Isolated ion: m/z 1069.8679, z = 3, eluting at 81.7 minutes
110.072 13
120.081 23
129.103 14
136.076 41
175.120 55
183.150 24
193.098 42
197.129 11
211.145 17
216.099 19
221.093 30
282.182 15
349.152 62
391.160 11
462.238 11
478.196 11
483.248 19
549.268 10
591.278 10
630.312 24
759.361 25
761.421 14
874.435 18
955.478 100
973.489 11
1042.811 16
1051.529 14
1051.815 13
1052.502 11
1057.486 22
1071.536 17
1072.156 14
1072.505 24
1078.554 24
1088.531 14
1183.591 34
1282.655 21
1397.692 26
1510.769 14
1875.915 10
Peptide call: GYQISQFDIPIASGGYLDVDLPVEFGGGHR (prob. 99%)
Mods: none | Theoretical neutral mass: 3206.5673 Da | Stretches of unproven order: G1-Y2, Q6-I9, P10-I11, A12-Y16, D20-L21, P22-V23, G26-H29
Annotated peaks: 110.07 = imm. H, 120.08 = imm. F, 136.08 = imm. Y, 175.12 = y1, 183.15 = int IP-CO, 193.10 = a2, 197.13 = int PV, 211.15 = int IP, 216.10 = int SQ, 221.09 = b2, 282.18 = int PIA, 349.15 = b3, 391.16 = int QFD, 462.24 = b4, 478.20 = int SQFD, 483.25 = y5, 549.27 = b5, 630.31 = y6, 759.36 = y7, 955.48 = y9, 973.49 = y19 2+, 1051.53 = y10-NH3, 1052.50 = b9, 1078.55 = y21 2+, 1183.59 = y11, 1282.66 = y12, 1397.69 = y13, 1510.77 = y14

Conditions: Protein digestion was performed with trypsin. Fragmentation was done with HCD.